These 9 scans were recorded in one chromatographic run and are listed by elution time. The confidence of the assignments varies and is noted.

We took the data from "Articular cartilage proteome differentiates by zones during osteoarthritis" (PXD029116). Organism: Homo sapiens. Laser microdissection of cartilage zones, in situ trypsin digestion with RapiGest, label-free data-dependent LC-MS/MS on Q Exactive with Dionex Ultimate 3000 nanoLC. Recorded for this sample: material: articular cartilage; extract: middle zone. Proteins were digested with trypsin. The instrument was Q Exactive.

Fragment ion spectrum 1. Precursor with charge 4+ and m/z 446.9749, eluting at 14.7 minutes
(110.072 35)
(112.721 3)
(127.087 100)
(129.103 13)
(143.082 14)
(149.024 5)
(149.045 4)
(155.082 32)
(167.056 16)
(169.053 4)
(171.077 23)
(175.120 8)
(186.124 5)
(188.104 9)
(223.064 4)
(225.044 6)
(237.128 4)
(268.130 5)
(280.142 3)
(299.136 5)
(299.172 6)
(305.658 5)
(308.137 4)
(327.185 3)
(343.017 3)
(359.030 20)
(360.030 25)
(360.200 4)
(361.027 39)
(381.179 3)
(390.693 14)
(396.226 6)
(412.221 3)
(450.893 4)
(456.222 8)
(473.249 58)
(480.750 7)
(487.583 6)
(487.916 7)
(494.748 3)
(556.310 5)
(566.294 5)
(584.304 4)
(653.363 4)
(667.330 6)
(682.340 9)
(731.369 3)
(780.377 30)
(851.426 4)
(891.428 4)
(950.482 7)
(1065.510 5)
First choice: GPP(+15.99)GPP(+15.99)GKDGLP(+15.99)GHP(+15.99)GQR, 65%
Assignments:
110.072,Imm-H
127.087,a_2
143.082,int. P(+15.99)G-CO
155.082,b_2
171.077,int. P(+15.99)G
175.120,y_1
186.124,int. GK
237.128,y_4 2+
268.130,b_3
299.136,int. P(+15.99)GQ
299.172,int. P(+15.99)GK
305.658,y_5 2+
308.137,int. P(+15.99)GH
360.200,y_3
381.179,int. P(+15.99)GPP(+15.99)
390.693,y_7 2+
396.226,int. PP(+15.99)GK
456.222,y_4-NH3
473.249,y_4
487.583,y_14 3+
487.916,y_14 3+ 13C
566.294,int. P(+15.99)GPP(+15.99)GK
584.304,int. P(+15.99)GKDGL
667.330,y_6
682.340,y_13 2+
780.377,y_7
950.482,y_9
1065.510,y_10

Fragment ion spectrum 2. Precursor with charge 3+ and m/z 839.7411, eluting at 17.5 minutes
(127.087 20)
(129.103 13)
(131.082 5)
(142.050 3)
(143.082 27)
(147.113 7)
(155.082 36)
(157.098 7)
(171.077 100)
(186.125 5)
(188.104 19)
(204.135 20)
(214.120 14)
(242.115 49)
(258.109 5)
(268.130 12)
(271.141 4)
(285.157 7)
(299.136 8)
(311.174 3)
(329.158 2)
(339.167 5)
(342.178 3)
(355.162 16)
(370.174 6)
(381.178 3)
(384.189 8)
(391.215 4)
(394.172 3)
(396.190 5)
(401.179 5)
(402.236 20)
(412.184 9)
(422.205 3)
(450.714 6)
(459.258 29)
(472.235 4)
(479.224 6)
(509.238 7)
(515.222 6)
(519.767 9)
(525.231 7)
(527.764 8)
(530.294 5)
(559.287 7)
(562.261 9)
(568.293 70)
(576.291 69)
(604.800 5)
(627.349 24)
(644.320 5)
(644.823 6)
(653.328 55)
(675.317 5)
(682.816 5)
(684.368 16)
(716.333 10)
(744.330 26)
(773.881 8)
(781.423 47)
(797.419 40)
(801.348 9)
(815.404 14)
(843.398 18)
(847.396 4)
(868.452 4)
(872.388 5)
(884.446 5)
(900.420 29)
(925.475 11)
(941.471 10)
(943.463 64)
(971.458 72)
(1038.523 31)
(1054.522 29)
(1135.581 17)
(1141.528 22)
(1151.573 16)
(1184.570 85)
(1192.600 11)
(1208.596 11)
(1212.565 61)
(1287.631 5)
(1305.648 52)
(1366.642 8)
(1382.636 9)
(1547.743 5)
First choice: GDRGETGAVGAP(+15.99)GAP(+15.99)GPP(+15.99)GSPGPAGPTGK, 35%; alternatively GDRGETGAVGAP(+15.99)GAPGPP(+15.99)GSP(+15.99)GPAGPTGK, 25%; alternatively GDRGETGAVGAP(+15.99)GAPGP(+15.99)P(+15.99)GSPGPAGPTGK, 10%
Too few site-determining ions to place the modification firmly.
Assignments for the first candidate:
127.087,int. GP-CO
129.103,y_1-H2O
143.082,int. P(+15.99)G-CO
147.113,y_1
155.082,int. GP
157.098,int. VG
171.077,int. P(+15.99)G
186.125,y_2-H2O
204.135,y_2
242.115,int. GAP(+15.99)
258.109,int. P(+15.99)GS
268.130,int. P(+15.99)GP
285.157,int. GAVG
299.136,int. GAP(+15.99)G
329.158,b_3
339.167,int. AP(+15.99)GP
355.162,int. P(+15.99)GAP(+15.99)
381.178,int. P(+15.99)GPP(+15.99)
391.215,y_9 2+
402.236,y_4
412.184,int. P(+15.99)GAP(+15.99)G
422.205,b_9 2+
450.714,b_10 2+
459.258,y_5
509.238,int. P(+15.99)GAP(+15.99)GP
515.222,b_5
519.767,y_12 2+
525.231,int. P(+15.99)GPP(+15.99)GS
530.294,y_6
559.287,y_13-H2O 2+
562.261,b_13-H2O 2+
568.293,y_13 2+
627.349,y_7
644.320,y_15-H2O 2+
644.823,y_15-H2O 2+ 13C
653.328,y_15 2+
682.816,b_16-H2O 2+
684.368,y_8
716.333,a_8
744.330,b_8
773.881,y_18 2+
781.423,y_9
815.404,a_9
843.398,b_9
868.452,y_10
900.420,b_10
925.475,y_11
943.463,a_11
971.458,b_11
1038.523,y_12
1135.581,y_13
1141.528,b_13
1184.570,a_14
1192.600,y_14
1212.565,b_14
1287.631,y_15-H2O
1305.648,y_15
1382.636,b_16

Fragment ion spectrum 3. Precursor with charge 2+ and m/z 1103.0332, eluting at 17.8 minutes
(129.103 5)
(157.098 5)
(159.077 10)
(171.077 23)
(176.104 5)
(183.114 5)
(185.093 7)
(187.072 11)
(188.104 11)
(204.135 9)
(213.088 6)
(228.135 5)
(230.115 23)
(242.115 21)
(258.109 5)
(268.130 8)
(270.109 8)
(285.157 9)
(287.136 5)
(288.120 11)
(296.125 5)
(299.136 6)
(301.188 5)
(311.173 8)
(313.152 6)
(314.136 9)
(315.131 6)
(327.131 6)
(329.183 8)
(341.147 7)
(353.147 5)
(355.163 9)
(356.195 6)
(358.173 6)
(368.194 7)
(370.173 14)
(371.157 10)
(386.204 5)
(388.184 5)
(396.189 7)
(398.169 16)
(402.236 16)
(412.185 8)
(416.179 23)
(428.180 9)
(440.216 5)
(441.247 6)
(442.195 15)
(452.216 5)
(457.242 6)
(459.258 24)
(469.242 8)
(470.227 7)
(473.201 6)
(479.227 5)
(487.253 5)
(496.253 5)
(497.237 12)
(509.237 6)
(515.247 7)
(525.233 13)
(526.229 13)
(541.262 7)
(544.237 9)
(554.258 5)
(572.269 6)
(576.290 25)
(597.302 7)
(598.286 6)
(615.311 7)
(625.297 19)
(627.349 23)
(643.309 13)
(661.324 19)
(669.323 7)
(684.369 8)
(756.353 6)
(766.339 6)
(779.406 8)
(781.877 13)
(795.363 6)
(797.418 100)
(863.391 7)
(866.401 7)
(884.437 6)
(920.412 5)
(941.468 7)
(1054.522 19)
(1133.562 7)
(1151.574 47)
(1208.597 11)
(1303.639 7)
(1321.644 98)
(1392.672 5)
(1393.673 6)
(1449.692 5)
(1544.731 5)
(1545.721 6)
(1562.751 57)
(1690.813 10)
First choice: GETGAVGAP(+15.99)GAP(+15.99)GPP(+15.99)GSP(+15.99)GPAGPTGK, 90%
Assignments:
129.103,y_1-H2O
157.098,int. VG
159.077,a_2
171.077,int. P(+15.99)G
185.093,int. AP(+15.99)
187.072,b_2
204.135,y_2
228.135,int. GAV
230.115,int. TGA
242.115,int. GAP(+15.99)
258.109,int. P(+15.99)GS
268.130,int. P(+15.99)GP
270.109,b_3-H2O
285.157,int. GAVG
288.120,b_3
299.136,int. GAP(+15.99)G
313.152,int. AP(+15.99)GA
315.131,int. GSP(+15.99)G
327.131,b_4-H2O
329.183,int. TGAV
355.163,int. P(+15.99)GAP(+15.99)
371.157,int. P(+15.99)GSP(+15.99)
388.184,a_5
396.189,int. P(+15.99)GPAG
398.169,b_5-H2O
402.236,y_4
412.185,int. P(+15.99)GAP(+15.99)G
416.179,b_5
428.180,int. P(+15.99)GSP(+15.99)G
441.247,y_5-H2O
459.258,y_5
487.253,a_6
497.237,b_6-H2O
509.237,int. P(+15.99)GAP(+15.99)GP
515.247,b_6
525.233,int. P(+15.99)GPP(+15.99)GS
554.258,b_7-H2O
572.269,b_7
576.290,y_13 2+
615.311,a_8
625.297,b_8-H2O
627.349,y_7
643.309,b_8
661.324,y_15 2+
684.369,y_8
756.353,b_9
779.406,y_9-H2O
781.877,y_18 2+
795.363,b_10-H2O
797.418,y_9
866.401,b_11-H2O
941.468,y_11
1054.522,y_12
1133.562,y_13-H2O
1151.574,y_13
1208.597,y_14
1303.639,y_15-H2O
1321.644,y_15
1392.672,y_16
1393.673,y_16 13C
1449.692,y_17
1544.731,y_18-H2O
1545.721,y_18-NH3
1562.751,y_18
1690.813,y_20

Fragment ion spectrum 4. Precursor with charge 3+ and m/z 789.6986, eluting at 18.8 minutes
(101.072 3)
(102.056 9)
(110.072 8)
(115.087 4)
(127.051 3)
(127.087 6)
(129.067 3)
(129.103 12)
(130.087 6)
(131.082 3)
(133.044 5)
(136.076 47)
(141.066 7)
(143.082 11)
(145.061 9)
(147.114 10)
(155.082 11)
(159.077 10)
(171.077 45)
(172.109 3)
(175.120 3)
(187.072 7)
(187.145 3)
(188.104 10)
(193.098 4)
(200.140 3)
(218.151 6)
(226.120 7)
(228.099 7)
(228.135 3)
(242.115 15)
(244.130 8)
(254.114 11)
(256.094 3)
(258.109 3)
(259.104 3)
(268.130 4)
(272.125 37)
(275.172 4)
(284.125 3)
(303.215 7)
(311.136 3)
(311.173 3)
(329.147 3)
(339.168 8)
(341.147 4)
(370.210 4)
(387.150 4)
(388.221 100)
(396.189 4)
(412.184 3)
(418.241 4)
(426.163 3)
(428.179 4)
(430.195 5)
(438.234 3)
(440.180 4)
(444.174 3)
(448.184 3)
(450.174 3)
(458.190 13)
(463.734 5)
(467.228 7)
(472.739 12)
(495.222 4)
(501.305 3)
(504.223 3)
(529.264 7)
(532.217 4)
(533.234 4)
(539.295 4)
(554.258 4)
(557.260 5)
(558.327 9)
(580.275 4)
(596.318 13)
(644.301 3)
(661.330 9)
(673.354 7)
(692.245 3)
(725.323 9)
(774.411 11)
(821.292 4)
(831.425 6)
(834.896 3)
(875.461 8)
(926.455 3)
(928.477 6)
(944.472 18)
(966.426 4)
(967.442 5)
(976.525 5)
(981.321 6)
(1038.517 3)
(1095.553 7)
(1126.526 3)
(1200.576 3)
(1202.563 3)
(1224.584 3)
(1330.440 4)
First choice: GEP(+15.99)GTPGSP(+15.99)GPAGASGNP(+15.99)GTDGIP(+15.99)GAK, 35%
Assignments:
102.056,Imm-E
129.103,y_1-H2O
130.087,y_1-NH3
147.114,y_1
159.077,a_2
187.072,b_2
200.140,y_2-H2O
218.151,y_2
226.120,int. GPA
242.115,int. PGS
258.109,int. GSP(+15.99)
259.104,int. SGN
268.130,int. P(+15.99)GP
272.125,a_3
275.172,y_3
339.168,int. P(+15.99)GPA
370.210,y_4-H2O
387.150,int. P(+15.99)GTD
388.221,y_4
396.189,int. P(+15.99)GPAG
412.184,int. PGSP(+15.99)G
430.195,a_5
440.180,b_5-H2O
444.174,int. P(+15.99)GTDG
458.190,b_5
463.734,y_10-H2O 2+
467.228,int. P(+15.99)GPAGA
472.739,y_10 2+
501.305,y_5
557.260,int. P(+15.99)GTDGI
558.327,y_6
673.354,y_7
831.425,y_9
834.896,y_19 2+
926.455,y_10-H2O
944.472,y_10
966.426,b_11
1202.563,y_13

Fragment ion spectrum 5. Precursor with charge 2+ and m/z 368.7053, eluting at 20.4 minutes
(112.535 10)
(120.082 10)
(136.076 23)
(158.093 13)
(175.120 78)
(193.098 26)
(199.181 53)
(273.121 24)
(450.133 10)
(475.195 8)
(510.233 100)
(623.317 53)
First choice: LLAGPHE, 75%
Assignments:
199.181,a_2
510.233,y_5
623.317,y_6

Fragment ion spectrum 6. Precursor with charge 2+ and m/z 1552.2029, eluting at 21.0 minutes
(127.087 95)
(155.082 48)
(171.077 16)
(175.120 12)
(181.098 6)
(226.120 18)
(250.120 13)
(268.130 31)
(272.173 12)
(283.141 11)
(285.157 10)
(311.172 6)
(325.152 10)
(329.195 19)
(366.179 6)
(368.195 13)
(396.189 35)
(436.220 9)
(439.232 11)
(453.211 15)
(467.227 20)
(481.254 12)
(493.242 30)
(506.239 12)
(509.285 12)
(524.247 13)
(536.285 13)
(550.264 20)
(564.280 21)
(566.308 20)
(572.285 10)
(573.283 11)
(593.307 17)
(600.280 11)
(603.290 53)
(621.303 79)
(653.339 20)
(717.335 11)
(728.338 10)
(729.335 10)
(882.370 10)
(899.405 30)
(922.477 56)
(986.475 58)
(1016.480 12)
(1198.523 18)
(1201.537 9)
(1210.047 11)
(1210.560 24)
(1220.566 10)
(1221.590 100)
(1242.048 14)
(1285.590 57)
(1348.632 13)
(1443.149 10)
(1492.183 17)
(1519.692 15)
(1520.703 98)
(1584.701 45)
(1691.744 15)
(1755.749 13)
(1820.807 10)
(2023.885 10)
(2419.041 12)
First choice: GPP(+15.99)GPAGAP(+15.99)GPQGFQGNP(+15.99)GEP(+15.99)GEP(+15.99)GVSGP(+15.99)MGPR, 35%; alternatively GPP(+15.99)GPAGAP(+15.99)GPQGFQGNP(+15.99)GEP(+15.99)GEP(+15.99)GVSGPM(+15.99)GPR, 30%
Too few site-determining ions to place the modification firmly.
Assignments for the first candidate:
127.087,a_2
155.082,b_2
171.077,int. P(+15.99)G
175.120,y_1
226.120,int. PQ
250.120,b_3-H2O
268.130,b_3
272.173,y_2
283.141,int. GPQ
325.152,b_4
329.195,y_3
396.189,int. P(+15.99)GPQ
436.220,int. PP(+15.99)GPA
453.211,int. P(+15.99)GPQG
467.227,int. P(+15.99)GPAGA
493.242,b_6
550.264,b_7
573.283,y_5
593.307,a_8
600.280,int. P(+15.99)GPQGF
603.290,b_8-H2O
621.303,b_8
717.335,y_7
986.475,y_10
1016.480,b_12
1220.566,b_14
1242.048,y_25 2+
1285.590,y_13
1348.632,b_15
1519.692,b_17
1584.701,y_16

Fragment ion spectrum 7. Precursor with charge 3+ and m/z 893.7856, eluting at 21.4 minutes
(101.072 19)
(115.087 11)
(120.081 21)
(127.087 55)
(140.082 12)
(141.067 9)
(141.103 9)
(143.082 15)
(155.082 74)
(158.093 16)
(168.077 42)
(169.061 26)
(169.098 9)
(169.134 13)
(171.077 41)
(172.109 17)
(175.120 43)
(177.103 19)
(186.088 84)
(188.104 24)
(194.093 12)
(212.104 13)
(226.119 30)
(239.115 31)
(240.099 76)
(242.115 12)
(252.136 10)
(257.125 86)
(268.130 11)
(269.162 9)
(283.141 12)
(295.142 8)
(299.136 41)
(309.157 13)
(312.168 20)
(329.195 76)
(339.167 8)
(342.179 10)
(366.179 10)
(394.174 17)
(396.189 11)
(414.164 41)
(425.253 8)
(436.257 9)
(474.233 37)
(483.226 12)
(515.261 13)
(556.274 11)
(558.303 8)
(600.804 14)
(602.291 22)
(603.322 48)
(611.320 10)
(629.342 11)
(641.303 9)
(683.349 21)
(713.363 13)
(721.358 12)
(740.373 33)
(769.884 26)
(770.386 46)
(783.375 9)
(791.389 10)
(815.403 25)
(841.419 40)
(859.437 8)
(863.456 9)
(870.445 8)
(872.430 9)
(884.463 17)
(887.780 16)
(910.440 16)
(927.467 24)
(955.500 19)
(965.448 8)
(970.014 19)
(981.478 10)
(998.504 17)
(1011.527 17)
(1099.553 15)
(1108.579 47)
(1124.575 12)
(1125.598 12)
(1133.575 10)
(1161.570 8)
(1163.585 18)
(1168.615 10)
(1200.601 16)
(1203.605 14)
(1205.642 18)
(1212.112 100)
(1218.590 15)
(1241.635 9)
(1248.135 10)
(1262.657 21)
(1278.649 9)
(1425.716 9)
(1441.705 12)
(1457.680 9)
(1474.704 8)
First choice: QGAPGASGDRGPP(+15.99)GPVGPPGLTGPAGEPGR, 60%
Assignments:
101.072,a_1
127.087,int. PG-CO
141.103,int. AP-CO
143.082,int. P(+15.99)G-CO
155.082,int. PG
158.093,a_2
168.077,b_2-H2O
169.061,b_2-NH3
169.098,int. AP
171.077,int. P(+15.99)G
175.120,y_1
186.088,b_2
226.119,int. GAP
239.115,b_3-H2O
240.099,b_3-NH3
252.136,int. GPP
257.125,b_3
268.130,int. GPP(+15.99)
283.141,int. GAPG
309.157,int. GPPG
312.168,y_3-NH3
329.195,y_3
342.179,y_7 2+
394.174,b_5-NH3
515.261,y_5
603.322,y_13 2+
683.349,y_7
740.373,y_8
841.419,y_9
863.456,y_19 2+
887.780,p-H2O 3+
970.014,y_21 2+
1011.527,y_11
1099.553,y_24 2+
1108.579,y_12
1163.585,y_26 2+
1203.605,y_27-NH3 2+
1205.642,y_13
1212.112,y_27 2+
1262.657,y_14
1457.680,b_17-NH3
1474.704,b_17

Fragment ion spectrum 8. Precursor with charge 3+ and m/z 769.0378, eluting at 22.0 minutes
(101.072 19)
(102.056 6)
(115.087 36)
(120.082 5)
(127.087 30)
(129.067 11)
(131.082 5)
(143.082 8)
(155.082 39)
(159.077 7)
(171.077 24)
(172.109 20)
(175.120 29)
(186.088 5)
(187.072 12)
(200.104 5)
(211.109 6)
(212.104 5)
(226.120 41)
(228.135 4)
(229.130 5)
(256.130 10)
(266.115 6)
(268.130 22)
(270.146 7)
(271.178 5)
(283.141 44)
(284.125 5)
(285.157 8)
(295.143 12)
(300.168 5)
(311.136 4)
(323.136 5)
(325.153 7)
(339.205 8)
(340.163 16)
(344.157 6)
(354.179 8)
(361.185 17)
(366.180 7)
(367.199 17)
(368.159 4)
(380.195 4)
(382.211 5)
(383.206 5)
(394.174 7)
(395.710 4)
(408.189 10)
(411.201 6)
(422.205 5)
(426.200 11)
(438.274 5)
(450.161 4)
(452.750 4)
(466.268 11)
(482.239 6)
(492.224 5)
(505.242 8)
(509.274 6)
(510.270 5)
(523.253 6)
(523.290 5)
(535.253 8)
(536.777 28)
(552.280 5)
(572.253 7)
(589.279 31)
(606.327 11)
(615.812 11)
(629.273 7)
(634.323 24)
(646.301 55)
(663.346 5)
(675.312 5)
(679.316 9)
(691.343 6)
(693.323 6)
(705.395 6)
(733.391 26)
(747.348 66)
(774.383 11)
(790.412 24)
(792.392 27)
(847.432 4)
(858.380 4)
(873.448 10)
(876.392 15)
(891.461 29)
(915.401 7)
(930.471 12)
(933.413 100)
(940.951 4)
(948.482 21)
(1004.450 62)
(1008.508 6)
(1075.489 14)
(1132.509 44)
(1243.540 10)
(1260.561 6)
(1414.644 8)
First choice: TGPP(+15.99)GPP(+15.99)GVVGPQGAAGETGPMGER, 70%
Assignments:
101.072,Imm-Q
102.056,Imm-E
115.087,int. AA-CO
127.087,int. GP-CO
129.067,int. GA
131.082,a_2
143.082,int. AA
155.082,int. GP
159.077,b_2
171.077,int. P(+15.99)G
175.120,y_1
186.088,int. QG
187.072,int. GE
200.104,int. GAA
211.109,int. PP(+15.99)
226.120,int. PQ
228.135,a_3
256.130,b_3
268.130,int. GPP(+15.99)
270.146,int. P(+15.99)GV
283.141,int. GPQ
295.143,y_5 2+
325.153,int. GPP(+15.99)G
340.163,int. GPQG
344.157,y_3-NH3
354.179,int. PQGA
361.185,y_3
367.199,int. PP(+15.99)GV
382.211,int. VGPQ
408.189,b_5-H2O
426.200,b_5
466.268,int. PP(+15.99)GVV
482.239,int. PQGAAG
492.224,y_4
505.242,b_6-H2O
523.253,b_6
523.290,int. PP(+15.99)GVVG
535.253,int. PP(+15.99)GPP(+15.99)G
572.253,y_5-NH3
589.279,y_5
629.273,y_6-NH3
646.301,y_6
675.312,b_8-H2O
679.316,y_14 2+
693.323,b_8
747.348,y_7
774.383,b_9-H2O
792.392,b_9
858.380,y_8-H2O
873.448,b_10-H2O
876.392,y_8
891.461,b_10
915.401,y_9-H2O
930.471,b_11-H2O
933.413,y_9
948.482,b_11
1004.450,y_10
1075.489,y_11
1132.509,y_12
1243.540,y_13-NH3
1260.561,y_13
1414.644,y_15

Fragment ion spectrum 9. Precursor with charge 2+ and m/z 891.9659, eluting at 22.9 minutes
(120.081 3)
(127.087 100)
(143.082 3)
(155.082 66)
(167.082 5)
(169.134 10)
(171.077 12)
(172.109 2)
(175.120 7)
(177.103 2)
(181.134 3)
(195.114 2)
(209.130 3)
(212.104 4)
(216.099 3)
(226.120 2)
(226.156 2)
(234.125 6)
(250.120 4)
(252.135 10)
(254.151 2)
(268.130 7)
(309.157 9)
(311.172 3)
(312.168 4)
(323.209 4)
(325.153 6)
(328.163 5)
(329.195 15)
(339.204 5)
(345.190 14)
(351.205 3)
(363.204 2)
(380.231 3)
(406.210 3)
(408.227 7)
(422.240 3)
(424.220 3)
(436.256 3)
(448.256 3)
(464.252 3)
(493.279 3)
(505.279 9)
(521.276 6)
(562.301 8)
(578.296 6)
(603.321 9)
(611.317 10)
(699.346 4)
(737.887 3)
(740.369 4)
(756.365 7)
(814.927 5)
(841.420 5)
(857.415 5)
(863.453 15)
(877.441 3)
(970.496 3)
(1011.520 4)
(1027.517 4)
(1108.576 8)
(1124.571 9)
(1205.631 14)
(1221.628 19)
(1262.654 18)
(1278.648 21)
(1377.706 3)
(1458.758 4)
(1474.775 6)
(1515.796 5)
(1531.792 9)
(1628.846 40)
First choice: GPPGPVGPPGLTGPAGEP(+15.99)GR, 70%
Assignments:
127.087,a_2
143.082,int. P(+15.99)G-CO
155.082,b_2
171.077,int. P(+15.99)G
175.120,y_1
195.114,int. PP
226.120,int. GPA
234.125,b_3-H2O
252.135,b_3
254.151,int. GPV
309.157,b_4
311.172,int. GPVG
328.163,y_3-NH3
345.190,y_3
351.205,int. PGPV
406.210,b_5
408.227,int. PGPVG
448.256,int. PPGPV
505.279,b_6
562.301,b_7
611.317,y_13 2+
699.346,y_7
737.887,y_16 2+
756.365,y_8
814.927,y_18 2+
857.415,y_9
863.453,y_19 2+
970.496,y_10
1027.517,y_11
1124.571,y_12
1221.628,y_13
1278.648,y_14
1377.706,y_15
1474.775,y_16
1531.792,y_17
1628.846,y_18